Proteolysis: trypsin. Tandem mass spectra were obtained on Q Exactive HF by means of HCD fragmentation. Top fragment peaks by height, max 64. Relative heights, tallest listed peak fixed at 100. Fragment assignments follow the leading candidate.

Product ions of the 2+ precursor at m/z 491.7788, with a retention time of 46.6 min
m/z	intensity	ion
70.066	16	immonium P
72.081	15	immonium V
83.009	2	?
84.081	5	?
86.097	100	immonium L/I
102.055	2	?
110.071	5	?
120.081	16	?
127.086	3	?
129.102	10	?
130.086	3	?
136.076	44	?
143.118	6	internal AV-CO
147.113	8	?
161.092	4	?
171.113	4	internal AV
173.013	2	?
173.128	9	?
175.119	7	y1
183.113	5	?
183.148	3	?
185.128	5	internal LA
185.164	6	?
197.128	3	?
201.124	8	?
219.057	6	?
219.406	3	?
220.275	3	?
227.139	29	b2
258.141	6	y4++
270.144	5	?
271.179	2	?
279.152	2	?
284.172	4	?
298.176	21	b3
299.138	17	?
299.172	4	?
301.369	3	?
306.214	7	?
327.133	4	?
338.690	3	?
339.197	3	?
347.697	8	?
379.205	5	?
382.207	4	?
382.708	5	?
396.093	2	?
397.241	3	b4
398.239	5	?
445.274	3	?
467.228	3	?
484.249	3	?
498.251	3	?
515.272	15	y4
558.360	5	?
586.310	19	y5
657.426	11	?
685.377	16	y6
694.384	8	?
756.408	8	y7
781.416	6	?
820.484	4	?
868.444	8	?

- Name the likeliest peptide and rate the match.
  (ac)-ALAVAPWGR
Confidence in the match: near certain
Not ruled out: nothing close

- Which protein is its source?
  E3 ubiquitin-protein ligase CBL-C (CBLC, Q9ULV8), residues 2 to 10.

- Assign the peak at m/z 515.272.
  For m/z 515.272, the assignment is y4: the last 4 residues (PWGR), charge 1+.

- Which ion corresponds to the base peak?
  It is immonium L/I at m/z 86.097: the immonium ion of leucine or isoleucine.